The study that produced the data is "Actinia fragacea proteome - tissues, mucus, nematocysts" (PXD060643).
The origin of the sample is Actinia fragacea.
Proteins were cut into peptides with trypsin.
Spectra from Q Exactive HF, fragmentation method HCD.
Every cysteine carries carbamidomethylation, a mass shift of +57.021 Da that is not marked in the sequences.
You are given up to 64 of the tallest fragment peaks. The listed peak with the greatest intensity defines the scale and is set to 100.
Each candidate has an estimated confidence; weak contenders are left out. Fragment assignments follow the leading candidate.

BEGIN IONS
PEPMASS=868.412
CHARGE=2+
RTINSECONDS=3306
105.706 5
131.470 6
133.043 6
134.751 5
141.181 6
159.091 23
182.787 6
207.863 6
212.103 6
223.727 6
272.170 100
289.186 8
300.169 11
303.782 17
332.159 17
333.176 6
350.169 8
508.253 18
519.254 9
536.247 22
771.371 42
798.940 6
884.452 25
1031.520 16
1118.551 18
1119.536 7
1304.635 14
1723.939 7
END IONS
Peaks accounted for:
272.170,y2 +PR
771.371,y7
884.452,y8 +I
1031.520,y9 +F
1118.551,y10 +S
1304.635,y11 +W
133.043,Imm-C(cam)
159.091,Imm-W
Peptide: LTGCWSFIGQAQDPR - fairly high
Monoisotopic mass: 1734.8148 Da
Matched intensity: 57%
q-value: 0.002
Source protein: Metalloendopeptidase (LOC116294079, A0A6P8HM97)
Protein positions: 138-152
Observed mass: 1734.809 Da
Stretches of unproven order: L1-C4, G9-D13, P14-R15